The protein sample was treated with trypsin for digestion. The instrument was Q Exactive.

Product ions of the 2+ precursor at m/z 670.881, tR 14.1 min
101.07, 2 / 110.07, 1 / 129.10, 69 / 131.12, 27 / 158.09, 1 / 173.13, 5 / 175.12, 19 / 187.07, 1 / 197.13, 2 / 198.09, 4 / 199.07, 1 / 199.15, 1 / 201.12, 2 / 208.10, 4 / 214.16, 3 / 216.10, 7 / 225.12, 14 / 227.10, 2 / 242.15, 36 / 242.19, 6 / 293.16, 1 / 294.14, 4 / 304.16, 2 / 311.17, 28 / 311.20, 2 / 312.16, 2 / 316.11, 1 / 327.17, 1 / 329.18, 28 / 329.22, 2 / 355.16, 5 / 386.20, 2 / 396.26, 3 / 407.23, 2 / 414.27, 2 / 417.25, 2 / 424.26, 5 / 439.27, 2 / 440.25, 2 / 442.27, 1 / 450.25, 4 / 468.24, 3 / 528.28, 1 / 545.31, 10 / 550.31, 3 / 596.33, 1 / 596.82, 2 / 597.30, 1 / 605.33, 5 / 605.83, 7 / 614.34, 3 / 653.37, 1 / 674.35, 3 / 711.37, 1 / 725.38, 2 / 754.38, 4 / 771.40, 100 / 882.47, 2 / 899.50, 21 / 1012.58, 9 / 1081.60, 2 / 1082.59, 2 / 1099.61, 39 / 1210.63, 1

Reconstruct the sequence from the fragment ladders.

Since the precursor at m/z 670.881 has charge 2+, its neutral mass is 1339.747 Da.

The y series goes from the C-terminus, and its starting value is water plus a proton (19.018):
y1 175.12: +156.10 = R
y2 304.16: +129.04 = E
y3 417.25: +113.09 = L/I
y4 545.31: +128.06 = Q
y5 674.35: +129.04 = E
y6 771.40: +97.05 = P
y7 899.50: +128.10 = K
y8 1012.58: +113.08 = L/I
y9 1099.61: +87.03 = S
Mass difference, last y ion to MH+: 241.14 = a gap that fits L/I + Q (order open)

The b ladder begins at 1.007 (a proton) and is read from the N-terminus:
b2 242.15: +241.14 = a gap that fits L/I + Q (order open)
b3 329.18: +87.03 = S
b4 442.27: +113.09 = L/I

Putting the steps together: [gap 241.14]SLKPEQLER. This is not a full sequence. Mass does not tell L from I, so L stands for either.

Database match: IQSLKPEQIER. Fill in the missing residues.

Gap 241.14 -> IQ (241.143)
Whole peptide: calculated 1339.746 Da, measured 1339.747.

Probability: 99%
Identified fragments:
* 101.07 = imm. Q
* 158.09 = y1-NH3+
* 173.13 = internal-SL-CO
* 175.12 = y1+
* 198.09 = internal-QS-H2O
* 201.12 = internal-SL
* 214.16 = a2+
* 216.10 = internal-QS
* 225.12 = b2-NH3+
* 227.10 = internal-PE
* 242.15 = b2+
* 242.19 = internal-LK
* 304.16 = y2+
* 311.17 = b3-H2O+
* 312.16 = b3-NH3+
* 329.18 = b3+
* 329.22 = internal-SLK
* 355.16 = internal-PEQ
* 386.20 = y6++
* 414.27 = a4+
* 417.25 = y3+
* 424.26 = b4-H2O+
* 442.27 = b4+
* 450.25 = y7++
* 468.24 = internal-PEQI
* 528.28 = y4-NH3+
* 545.31 = y4+
* 550.31 = y9++
* 605.33 = y10-H2O++
* 605.83 = y10-NH3++
* 614.34 = y10++
* 674.35 = y5+
* 754.38 = y6-NH3+
* 771.40 = y6+
* 882.47 = y7-NH3+
* 899.50 = y7+
* 1012.58 = y8+
* 1081.60 = y9-H2O+
* 1082.59 = y9-NH3+
* 1099.61 = y9+